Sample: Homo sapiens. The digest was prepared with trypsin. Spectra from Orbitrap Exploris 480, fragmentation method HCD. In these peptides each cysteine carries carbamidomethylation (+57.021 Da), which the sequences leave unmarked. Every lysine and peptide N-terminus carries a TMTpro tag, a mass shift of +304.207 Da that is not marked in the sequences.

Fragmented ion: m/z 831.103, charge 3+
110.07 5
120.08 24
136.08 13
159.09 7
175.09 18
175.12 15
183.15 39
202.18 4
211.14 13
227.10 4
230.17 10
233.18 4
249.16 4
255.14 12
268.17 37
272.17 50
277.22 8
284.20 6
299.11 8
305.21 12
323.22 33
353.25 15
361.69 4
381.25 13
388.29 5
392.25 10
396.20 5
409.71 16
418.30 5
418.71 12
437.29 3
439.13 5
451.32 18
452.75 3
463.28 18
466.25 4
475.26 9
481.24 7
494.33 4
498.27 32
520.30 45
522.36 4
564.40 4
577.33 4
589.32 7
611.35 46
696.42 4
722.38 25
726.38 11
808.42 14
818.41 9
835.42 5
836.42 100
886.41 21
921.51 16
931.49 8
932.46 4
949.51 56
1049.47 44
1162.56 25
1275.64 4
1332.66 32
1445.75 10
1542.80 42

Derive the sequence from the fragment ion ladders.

The neutral mass is 2490.287 Da for the 3+ precursor at m/z 831.103.

Reading the y ions from the C-terminus, with water plus a proton (19.018) as the start:
y1 175.12: +156.10 = R
y2 272.17: +97.05 = P
y4 498.27: +226.10 = a gap that fits E + P (order open)
y5 611.35: +113.08 = L/I
y6 726.38: +115.03 = D
y7 886.41: +160.03 = C(+57.02)
y8 1049.47: +163.06 = Y
y9 1162.56: +113.09 = L/I
y10 1275.64: +113.08 = L/I
y11 1332.66: +57.02 = G
y12 1445.75: +113.09 = L/I
y13 1542.80: +97.05 = P
Spacing between the final y ion and MH+: 948.49 = a gap that this step does not resolve

The b series goes from the N-terminus, and its starting value is a proton (1.007):
b1 392.25: +391.24 = S with the terminal +304.21
b2 463.28: +71.03 = A
b3 520.30: +57.02 = G
b? 722.38: +202.08 = a gap that fits A + M, or T + T (order open)
b? 836.42: +114.04 = N
b? 949.51: +113.09 = L/I

Reading, N- to C-terminus: SAG{202.08}NLPLGLLYCDL{226.10}PR (unresolved stretches are given as masses). Any L could be I.

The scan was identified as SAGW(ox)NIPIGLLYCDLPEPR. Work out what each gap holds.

W(ox) accounts for the 202.08 gap (calc. 202.074).
PE accounts for the 226.10 gap (calc. 226.095).
Whole peptide: calculated 2490.290 Da, measured 2490.287.

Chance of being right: 90%
Assigned peaks:
136.08,imm Y
159.09,imm W
175.12,y1
183.15,internal IP-CO
211.14,internal IP
227.10,internal PE
255.14,y2-NH3
268.17,internal PIG
272.17,y2
284.20,internal IGL
305.21,tag ion
381.25,internal IPIG
392.25,b1
439.13,internal YCD
463.28,b2
481.24,y4-NH3
494.33,internal PIGLL
498.27,y4
520.30,b3
611.35,y5
722.38,b4
726.38,y6
808.42,a5
818.41,b5-H2O
836.42,b5
886.41,y7
921.51,a6
931.49,b6-H2O
949.51,b6
1049.47,y8
1162.56,y9
1275.64,y10
1332.66,y11
1445.75,y12
1542.80,y13